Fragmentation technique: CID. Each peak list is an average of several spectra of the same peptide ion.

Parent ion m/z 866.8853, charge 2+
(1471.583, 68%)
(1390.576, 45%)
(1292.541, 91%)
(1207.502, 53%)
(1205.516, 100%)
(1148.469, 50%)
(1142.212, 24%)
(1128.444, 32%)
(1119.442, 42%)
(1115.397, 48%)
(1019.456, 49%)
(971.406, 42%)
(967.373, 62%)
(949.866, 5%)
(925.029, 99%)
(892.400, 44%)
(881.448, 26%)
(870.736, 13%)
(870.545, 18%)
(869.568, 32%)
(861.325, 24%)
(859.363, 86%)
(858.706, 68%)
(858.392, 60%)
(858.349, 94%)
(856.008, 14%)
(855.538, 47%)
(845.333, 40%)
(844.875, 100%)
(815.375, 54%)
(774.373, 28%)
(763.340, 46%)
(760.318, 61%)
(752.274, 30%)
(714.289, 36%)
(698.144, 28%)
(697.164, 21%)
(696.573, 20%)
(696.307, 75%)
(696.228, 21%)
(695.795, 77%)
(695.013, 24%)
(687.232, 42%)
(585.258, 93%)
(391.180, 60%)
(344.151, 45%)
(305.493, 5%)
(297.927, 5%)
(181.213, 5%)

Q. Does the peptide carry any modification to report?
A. No reportable modification.

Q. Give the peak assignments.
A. b11 at 1205.516 | y5 at 585.258 | y11 at 1292.541 | y6-H2O at 696.307 | b13 at 1471.583 | parent-NH3++ at 858.392 | y3 at 391.180 | b10 at 1148.469 | b9 at 1019.456 | b3 at 344.151 | y8 at 971.406 | y6 at 714.289

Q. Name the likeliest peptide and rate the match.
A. TNQPSPHQEEGHESR
Est. probability: 0.99